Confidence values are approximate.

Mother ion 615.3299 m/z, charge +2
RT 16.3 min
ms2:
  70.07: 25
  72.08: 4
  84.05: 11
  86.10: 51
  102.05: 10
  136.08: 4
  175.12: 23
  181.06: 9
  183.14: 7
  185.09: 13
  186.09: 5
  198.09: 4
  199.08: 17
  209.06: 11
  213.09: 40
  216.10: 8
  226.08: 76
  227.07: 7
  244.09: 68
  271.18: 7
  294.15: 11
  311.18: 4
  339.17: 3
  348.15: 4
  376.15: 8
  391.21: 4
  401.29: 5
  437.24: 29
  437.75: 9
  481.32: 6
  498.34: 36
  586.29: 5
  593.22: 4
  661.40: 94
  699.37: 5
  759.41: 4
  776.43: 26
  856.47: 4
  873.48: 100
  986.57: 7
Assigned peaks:
y_1+: 175.12
y_4+: 498.34
y_5+: 661.40
y_6+: 776.43
y_7+: 873.48
y_7++: 437.24
y_8+: 986.57
b_2+: 244.09
y_2-NH3+: 271.18
y_4-NH3+: 481.32
y_6-NH3+: 759.41
b_2-H2O+: 226.08
b_2-NH3+: 227.07
b_3-H2O+: 339.17
a_1+: 102.05
a_2+: 216.10
internal PD-CO: 185.09
internal PD: 213.09
internal PDY: 376.15
internal PDYPI: 586.29
internal PDYPII: 699.37
imm(E-H2O): 84.05
imm(L/I): 86.10
imm(Y): 136.08
y_7++ isotope: 437.75
First choice: ENLPDYPIIR - confident
Formula: C56H88N14O17
Explained intensity: 85%
Cleavages seen: 6 of 9
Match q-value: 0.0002
Source protein: Mitochondrial-processing peptidase subunit beta (LOC100579052, A0A7M7GJS1)
Protein positions: 421-430
Precursor neutral mass: 1228.645 Da
Specificity: one end was not made by the enzyme

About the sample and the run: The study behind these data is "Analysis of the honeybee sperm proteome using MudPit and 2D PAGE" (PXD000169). Species sampled: Apis mellifera. Experimental condition: material: sperm; time: adult male, 2-3 weeks after emergence; method: MudPIT, strong cation exchange then C18, Agilent QTOF. The digest was prepared with trypsin.